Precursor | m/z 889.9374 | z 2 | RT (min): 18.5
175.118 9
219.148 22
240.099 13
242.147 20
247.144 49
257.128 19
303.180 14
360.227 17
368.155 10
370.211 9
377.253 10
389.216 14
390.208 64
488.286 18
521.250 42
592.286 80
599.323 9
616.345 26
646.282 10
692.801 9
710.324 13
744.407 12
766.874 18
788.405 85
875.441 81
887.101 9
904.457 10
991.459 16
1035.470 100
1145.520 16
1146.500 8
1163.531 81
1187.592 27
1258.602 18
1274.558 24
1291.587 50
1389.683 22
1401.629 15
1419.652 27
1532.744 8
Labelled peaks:
175.118,y1 +R
303.180,y2 +Q
390.208,y3 +S
521.250,y4 +M
592.286,y5 +A
788.405,y7 +PV
875.441,y8 +S
1035.470,y9 +C[+57.0215]
1163.531,y10 +Q
1291.587,y11 +Q
1419.652,y12 +Q
710.324,y12^2+
1532.744,y13 +L
766.874,y13^2+
247.144,b2 +VF
360.227,b3 +L
488.286,b4 +Q
616.345,b5 +Q
744.407,b6 +Q
991.459,b8 +C[+57.0215]S
1187.592,b10 +PV
1258.602,b11 +A
1389.683,b12 +M
1145.520,y10-H2O
1146.500,y10-NH3
1274.558,y11-NH3
1401.629,y12-H2O
599.323,b5-NH3
219.148,a2
370.211,int LQQ
389.216,int FLQ
Putative peptide: VFLQQQC[+57.0215]SPVAMSQR (prob. 99%)
Mods: carbamidomethylation on C7
Chemical formula: C75H123N23O23S2
Calculated mass: 1777.8604 Da
Precursor error: -0.1 ppm
Intensity explained: 90%
Bonds covered: 12 of 14
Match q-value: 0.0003

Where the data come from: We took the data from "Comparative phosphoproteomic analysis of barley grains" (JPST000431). Conditions of this sample: organism: Hordeum vulgare; material: seed embryo; extract: phosphopeptide enrichment (HAMMOC). Enzymatic digestion was performed using trypsin. What were the spectra measured on? TripleTOF 5600.